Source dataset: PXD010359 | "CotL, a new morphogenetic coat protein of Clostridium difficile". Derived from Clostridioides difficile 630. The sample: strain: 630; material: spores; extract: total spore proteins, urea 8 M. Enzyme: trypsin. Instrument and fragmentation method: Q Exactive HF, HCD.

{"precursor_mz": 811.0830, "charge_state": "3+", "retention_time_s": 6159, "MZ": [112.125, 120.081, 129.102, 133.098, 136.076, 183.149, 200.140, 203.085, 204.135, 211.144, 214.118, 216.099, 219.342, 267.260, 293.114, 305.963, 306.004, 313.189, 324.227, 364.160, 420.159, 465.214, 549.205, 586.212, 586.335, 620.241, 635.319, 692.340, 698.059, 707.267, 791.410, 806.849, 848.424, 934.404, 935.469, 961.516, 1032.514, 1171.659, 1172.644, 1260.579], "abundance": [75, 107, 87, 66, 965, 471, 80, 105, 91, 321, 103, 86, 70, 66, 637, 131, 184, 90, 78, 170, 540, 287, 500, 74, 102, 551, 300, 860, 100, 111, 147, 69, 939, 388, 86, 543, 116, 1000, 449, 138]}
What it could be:
- C(pyrocam)IYEASQVVNIPIIGVGGITC(cam)GK, likely
Assigned peaks:
mz,ion
129.102,y1-18
136.076,imm(Y)
183.149,int IP-28
204.135,y2
211.144,int IP
214.118,int VN
216.099,int SQ
293.114,int YE
313.189,int VVN
324.227,int IPI
364.160,y3
420.159,b3
465.214,y4
549.205,b4
586.335,y12^2
620.241,b5
635.319,y6
692.340,y7
707.267,b6
791.410,y8
848.424,y9
934.404,b8
961.516,y10
1171.659,y12
1260.579,b11